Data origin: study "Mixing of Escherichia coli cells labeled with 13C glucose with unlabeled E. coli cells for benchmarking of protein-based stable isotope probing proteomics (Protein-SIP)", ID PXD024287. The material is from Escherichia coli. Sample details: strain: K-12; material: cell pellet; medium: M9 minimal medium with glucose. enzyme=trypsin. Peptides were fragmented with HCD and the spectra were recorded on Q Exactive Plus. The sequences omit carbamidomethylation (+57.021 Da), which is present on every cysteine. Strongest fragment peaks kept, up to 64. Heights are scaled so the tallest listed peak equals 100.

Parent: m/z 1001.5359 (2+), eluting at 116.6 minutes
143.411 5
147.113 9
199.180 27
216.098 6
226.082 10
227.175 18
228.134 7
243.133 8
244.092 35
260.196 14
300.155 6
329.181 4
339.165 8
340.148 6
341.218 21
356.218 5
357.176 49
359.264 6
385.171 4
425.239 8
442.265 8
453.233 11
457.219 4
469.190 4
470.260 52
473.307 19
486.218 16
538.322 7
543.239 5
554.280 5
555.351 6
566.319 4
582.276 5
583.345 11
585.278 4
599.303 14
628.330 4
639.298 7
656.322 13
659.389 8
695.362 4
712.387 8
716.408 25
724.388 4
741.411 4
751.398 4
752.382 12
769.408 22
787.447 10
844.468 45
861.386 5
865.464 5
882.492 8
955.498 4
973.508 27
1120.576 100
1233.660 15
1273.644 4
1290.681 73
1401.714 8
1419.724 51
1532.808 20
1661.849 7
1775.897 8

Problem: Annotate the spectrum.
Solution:
y1: 147.11
a2: 199.18
internal NE-CO: 216.10
internal NE-H2O: 226.08
b2: 227.18
internal IN: 228.13
internal EL: 243.13
internal NE: 244.09
y2: 260.20
internal LEG: 300.16
internal INE-H2O: 339.17
b3: 341.22
internal INE: 357.18
y3: 359.26
a4: 442.27
b4-NH3: 453.23
internal GWNV: 457.22
b4: 470.26
y4: 473.31
internal NELE: 486.22
a5: 555.35
b5-NH3: 566.32
b5: 583.35
y5: 659.39
b6-NH3: 695.36
b6: 712.39
y6: 716.41
a7: 741.41
b7-H2O: 751.40
b7-NH3: 752.38
b7: 769.41
y7: 787.45
y8: 844.47
b8-NH3: 865.46
b8: 882.49
y9-H2O: 955.50
y9: 973.51
y10: 1120.58
y11: 1233.66
y12-NH3: 1273.64
y12: 1290.68
y13-H2O: 1401.71
y13: 1419.72
y14: 1532.81
y15: 1661.85
y16: 1775.90

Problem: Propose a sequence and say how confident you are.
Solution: IINELEGIFEGAGWNVIK, probability 99%